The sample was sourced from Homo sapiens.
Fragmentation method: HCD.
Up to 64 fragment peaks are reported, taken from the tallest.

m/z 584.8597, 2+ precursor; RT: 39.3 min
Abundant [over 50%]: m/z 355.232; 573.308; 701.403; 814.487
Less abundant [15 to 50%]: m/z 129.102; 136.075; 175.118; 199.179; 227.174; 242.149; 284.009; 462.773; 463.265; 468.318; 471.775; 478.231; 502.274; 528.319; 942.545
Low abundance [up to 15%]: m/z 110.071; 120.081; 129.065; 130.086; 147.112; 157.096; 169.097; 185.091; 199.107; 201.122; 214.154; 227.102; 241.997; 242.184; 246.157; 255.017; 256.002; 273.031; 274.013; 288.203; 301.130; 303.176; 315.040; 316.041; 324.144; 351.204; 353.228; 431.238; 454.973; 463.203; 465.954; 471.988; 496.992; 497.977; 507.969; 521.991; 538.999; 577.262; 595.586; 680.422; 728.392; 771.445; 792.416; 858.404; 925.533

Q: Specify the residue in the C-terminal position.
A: Arginine, written R.

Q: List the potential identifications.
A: {"LLQLKAAQGAR": 0.99}

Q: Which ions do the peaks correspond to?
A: y6 at 573.308, y7 at 701.403, y8 at 814.487, b3 at 355.232, y9-17(2+) at 463.265, a2 at 199.179, y9 at 942.545, y10(2+) at 528.319, y9(2+) at 471.775, y5 at 502.274, y1 at 175.118, b2 at 227.174, internal LQ at 242.149, b4 at 468.318, internal LQ-28 at 214.154, y3 at 303.176, y4 at 431.238, y2 at 246.157, internal GA at 129.065, y7(2+) at 351.204, internal LK at 242.184

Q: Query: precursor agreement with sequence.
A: Error in ppm: -3.4 (calculated m/z 584.8617).

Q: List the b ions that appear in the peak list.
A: b2, b3 and b4.

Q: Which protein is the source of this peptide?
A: Tetratricopeptide repeat protein 9B (TTC9B, Q8N6N2), residues 92 to 102.

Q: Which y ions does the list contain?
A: y1, y2, y3, y4, y5, y6, y7, y8, y9 and y10.